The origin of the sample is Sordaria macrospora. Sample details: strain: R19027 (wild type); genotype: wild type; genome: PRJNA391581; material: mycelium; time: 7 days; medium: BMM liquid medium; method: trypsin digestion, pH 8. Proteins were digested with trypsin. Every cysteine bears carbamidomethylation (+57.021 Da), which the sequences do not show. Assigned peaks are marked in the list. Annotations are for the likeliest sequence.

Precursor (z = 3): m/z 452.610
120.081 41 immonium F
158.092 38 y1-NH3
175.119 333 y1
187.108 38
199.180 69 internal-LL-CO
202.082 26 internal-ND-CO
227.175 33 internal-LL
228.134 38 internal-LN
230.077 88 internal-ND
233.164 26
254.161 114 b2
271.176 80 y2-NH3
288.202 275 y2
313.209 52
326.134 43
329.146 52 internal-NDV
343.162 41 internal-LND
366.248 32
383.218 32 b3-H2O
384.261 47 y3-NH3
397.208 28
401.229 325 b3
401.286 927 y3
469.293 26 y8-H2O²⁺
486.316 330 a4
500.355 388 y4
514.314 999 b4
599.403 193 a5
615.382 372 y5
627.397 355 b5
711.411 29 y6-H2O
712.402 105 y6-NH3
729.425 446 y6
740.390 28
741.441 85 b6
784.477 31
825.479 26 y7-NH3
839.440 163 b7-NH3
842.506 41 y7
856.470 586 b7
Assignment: RPFLLNDVLLR, secure
Molecular formula: C63H106N18O15
Calculated monoisotopic mass: 1354.8085 Da
Explained intensity: 96%
Backbone bonds with an ion: 9 of 10
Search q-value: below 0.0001
From protein: Pre-mRNA-splicing factor SYF1 (SMACR_03797, A0A8S9A7B1)
Protein's organism: Sordaria macrospora
Measured neutral mass: 1354.808 Da